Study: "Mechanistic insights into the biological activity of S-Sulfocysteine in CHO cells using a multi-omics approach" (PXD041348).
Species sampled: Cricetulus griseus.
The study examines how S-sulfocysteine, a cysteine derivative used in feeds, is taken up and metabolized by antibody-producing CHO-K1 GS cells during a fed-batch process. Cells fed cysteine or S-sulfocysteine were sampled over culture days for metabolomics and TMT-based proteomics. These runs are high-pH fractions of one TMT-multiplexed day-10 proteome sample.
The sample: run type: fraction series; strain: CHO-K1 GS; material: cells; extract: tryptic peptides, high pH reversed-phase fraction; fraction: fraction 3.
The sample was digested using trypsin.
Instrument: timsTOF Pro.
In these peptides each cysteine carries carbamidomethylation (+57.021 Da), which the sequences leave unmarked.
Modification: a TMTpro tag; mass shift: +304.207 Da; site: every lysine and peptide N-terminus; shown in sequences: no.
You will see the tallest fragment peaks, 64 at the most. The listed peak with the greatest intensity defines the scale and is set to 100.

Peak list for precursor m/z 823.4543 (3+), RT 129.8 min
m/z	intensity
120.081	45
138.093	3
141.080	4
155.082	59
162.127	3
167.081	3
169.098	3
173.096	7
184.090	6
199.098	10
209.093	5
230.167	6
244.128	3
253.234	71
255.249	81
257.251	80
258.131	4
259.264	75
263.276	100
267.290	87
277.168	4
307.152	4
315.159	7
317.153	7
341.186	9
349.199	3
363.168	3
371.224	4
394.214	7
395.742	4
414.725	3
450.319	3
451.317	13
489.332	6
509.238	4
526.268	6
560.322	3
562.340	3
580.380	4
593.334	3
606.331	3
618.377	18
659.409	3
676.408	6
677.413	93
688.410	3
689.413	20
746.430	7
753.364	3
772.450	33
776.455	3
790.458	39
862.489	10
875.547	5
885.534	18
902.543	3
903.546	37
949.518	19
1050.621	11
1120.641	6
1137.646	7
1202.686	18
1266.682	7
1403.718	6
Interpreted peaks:
imm F: 120.081
internal GVS: 244.128
y(1): 451.317
b(2): 489.332
y(9)-NH3++: 593.334
b(3): 618.377
y(3)-H2O: 659.409
y(3): 677.413
b(4): 689.413
b(5)-H2O: 772.450
b(5): 790.458
y(5): 862.489
a(6): 875.547
b(6)-H2O: 885.534
b(6): 903.546
y(6): 949.518
b(7): 1050.621
b(8): 1137.646
y(9): 1202.686
b(9): 1266.682
Candidate peptides:
1. LAEATLFSEPGVSANPEK	firm
Modified residues: only the fixed ones | Molecular formula: C98[13C]14H180N22[15N]4O35 | Monoisotopic mass: 2467.3456 Da | Neutral mass: 2467.341 Da